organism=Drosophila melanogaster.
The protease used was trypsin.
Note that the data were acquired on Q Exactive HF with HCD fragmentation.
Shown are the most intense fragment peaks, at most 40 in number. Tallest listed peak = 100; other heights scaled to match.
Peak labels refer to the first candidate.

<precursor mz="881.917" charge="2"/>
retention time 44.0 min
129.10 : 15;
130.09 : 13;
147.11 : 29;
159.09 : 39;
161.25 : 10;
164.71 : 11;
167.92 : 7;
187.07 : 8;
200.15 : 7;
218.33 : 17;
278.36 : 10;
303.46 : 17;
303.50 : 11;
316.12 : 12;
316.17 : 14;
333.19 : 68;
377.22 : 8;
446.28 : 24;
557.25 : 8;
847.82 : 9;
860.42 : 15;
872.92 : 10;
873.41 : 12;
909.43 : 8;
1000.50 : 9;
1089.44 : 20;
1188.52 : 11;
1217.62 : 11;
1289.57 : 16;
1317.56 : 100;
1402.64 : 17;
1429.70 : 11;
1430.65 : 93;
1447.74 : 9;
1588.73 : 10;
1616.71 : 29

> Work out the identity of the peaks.
147.11 [y1 +K], 333.19 [y2 +W], 446.28 [y3 +I], 1217.62 [y10], 1447.74 [y12 +ET], 187.07 [b2 +(ac)-SG], 316.12 [b3 +E], 1089.44 [b10], 1188.52 [b11 +V], 1317.56 [b12 +E], 1430.65 [b13 +I], 1616.71 [b14 +W], 129.10 [y1-18], 130.09 [y1-17], 316.17 [y2-17], 1429.70 [y12-18], 1588.73 [a14], 872.92 [prec-18^2], 873.41 [prec-17^2], 159.09 [imm(W)]

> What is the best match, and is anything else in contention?
(ac)-SGEETSADRNVEIWK
Assignment confidence: 0.99
Other contenders: none close

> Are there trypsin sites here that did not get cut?
The peptide has 1, after R9.

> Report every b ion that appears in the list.
b2, b3, b10, b11, b12, b13 and b14.

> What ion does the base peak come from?
m/z 1317.56 is due to b12, that is, the first 12 residues (SGEETSADRNVE), charge 1+.